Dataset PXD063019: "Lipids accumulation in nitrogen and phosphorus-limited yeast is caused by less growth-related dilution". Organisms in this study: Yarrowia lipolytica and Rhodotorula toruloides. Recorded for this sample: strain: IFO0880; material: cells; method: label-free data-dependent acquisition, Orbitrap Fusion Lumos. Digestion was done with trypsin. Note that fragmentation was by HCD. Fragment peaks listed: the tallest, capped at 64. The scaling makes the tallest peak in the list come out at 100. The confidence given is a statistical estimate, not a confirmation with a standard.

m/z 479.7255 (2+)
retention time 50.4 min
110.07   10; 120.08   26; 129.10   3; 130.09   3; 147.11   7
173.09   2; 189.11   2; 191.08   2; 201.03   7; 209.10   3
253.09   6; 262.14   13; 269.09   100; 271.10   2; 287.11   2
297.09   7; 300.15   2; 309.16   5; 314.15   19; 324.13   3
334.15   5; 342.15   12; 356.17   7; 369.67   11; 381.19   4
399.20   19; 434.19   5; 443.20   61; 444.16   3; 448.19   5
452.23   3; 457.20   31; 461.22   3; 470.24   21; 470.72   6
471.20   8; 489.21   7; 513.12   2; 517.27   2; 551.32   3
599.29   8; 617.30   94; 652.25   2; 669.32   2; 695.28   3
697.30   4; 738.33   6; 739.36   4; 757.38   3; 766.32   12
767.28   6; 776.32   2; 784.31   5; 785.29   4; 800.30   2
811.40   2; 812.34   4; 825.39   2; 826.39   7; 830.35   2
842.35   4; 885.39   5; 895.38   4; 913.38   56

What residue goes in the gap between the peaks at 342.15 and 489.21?
The spacing comes out at 147.06. That corresponds to phenylalanine (F), residue mass 147.07.

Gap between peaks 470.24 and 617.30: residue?
The two peaks differ by 147.06; this matches phenylalanine (F), residue mass 147.07.

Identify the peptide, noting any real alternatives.
C[Nethylmaleimide]IFAHDK
Confidence: 99%
Close rivals: none close

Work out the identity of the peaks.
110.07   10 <imm. H>; 120.08   26 <imm. F>; 129.10   3 <y1-H2O>; 130.09   3 <y1-NH3>; 147.11   7 <y1>
173.09   2 <unknown>; 189.11   2 <unknown>; 191.08   2 <unknown>; 201.03   7 <unknown>; 209.10   3 <AH internal>
253.09   6 <HD internal>; 262.14   13 <y2>; 269.09   100 <unknown>; 271.10   2 <unknown>; 287.11   2 <unknown>
297.09   7 <unknown>; 300.15   2 <y5-H2O²⁺>; 309.16   5 <y5²⁺>; 314.15   19 <a2>; 324.13   3 <AHD internal>
334.15   5 <unknown>; 342.15   12 <b2>; 356.17   7 <FAH internal>; 369.67   11 <unknown>; 381.19   4 <y3-H2O>
399.20   19 <y3>; 434.19   5 <unknown>; 443.20   61 <unknown>; 444.16   3 <unknown>; 448.19   5 <unknown>
452.23   3 <y4-H2O>; 457.20   31 <unknown>; 461.22   3 <a3>; 470.24   21 <y4>; 470.72   6 <prec-H2O²⁺>
471.20   8 <FAHD internal>; 489.21   7 <b3>; 513.12   2 <unknown>; 517.27   2 <unknown>; 551.32   3 <unknown>
599.29   8 <y5-H2O>; 617.30   94 <y5>; 652.25   2 <unknown>; 669.32   2 <unknown>; 695.28   3 <unknown>
697.30   4 <unknown>; 738.33   6 <unknown>; 739.36   4 <unknown>; 757.38   3 <unknown>; 766.32   12 <unknown>
767.28   6 <unknown>; 776.32   2 <unknown>; 784.31   5 <unknown>; 785.29   4 <unknown>; 800.30   2 <unknown>
811.40   2 <unknown>; 812.34   4 <b6>; 825.39   2 <unknown>; 826.39   7 <unknown>; 830.35   2 <unknown>
842.35   4 <unknown>; 885.39   5 <unknown>; 895.38   4 <unknown>; 913.38   56 <unknown>

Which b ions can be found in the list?
b2, b3 and b6.

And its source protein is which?
RHTO0S21e01508g1_1 (RHTO0S_21e01508g, A0A061BFZ4, Rhodotorula toruloides), residues 193 to 199; number of other genes with the same peptide: 2.

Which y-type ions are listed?
y1, y2, y3, y4 and y5.

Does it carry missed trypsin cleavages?
Zero.